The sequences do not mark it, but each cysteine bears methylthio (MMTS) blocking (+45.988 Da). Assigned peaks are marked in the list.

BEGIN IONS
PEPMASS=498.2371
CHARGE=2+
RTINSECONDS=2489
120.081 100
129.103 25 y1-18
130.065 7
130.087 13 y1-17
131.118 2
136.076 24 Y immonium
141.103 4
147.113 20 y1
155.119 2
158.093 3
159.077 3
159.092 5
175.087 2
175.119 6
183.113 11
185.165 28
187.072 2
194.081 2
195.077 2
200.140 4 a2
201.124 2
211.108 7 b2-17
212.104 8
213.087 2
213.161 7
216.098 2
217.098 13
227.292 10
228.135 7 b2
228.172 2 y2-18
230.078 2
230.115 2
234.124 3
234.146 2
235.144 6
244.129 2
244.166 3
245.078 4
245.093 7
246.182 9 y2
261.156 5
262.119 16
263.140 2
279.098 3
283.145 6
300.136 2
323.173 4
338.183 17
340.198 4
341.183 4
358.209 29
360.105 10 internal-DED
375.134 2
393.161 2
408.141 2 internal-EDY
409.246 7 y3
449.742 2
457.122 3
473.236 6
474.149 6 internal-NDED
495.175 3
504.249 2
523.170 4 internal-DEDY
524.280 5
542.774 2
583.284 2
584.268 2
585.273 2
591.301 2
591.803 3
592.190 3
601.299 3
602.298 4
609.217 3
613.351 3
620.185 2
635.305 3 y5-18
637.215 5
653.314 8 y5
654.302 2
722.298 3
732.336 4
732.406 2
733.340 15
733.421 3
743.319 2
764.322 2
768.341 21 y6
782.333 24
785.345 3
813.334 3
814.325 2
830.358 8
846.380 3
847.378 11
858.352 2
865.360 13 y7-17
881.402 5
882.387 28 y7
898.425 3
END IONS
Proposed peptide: LNDEDYVK
Probability: 99%
Mods: none; Calculated mass: 994.4607 Da; Error: -1.1 ppm; Explained intensity: 30%; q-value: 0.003; Precursor neutral mass: 994.460 Da; Residues whose order the peaks leave open: E4-D5

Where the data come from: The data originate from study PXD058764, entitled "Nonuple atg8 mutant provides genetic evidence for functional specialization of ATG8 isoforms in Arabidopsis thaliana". In terms of species, the sample is from Arabidopsis thaliana. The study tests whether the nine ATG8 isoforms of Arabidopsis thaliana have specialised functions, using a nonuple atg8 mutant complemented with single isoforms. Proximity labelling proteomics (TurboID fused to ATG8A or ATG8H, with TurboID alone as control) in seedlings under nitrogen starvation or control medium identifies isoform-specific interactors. Recorded for this sample: strain: Col-0; material: seedlings, 7-day-old; extract: streptavidin pull-down of biotinylated proteins, on-bead trypsin digest. The protease here was trypsin. Fragmentation was carried out by HCD, with Orbitrap Exploris 480 as the instrument.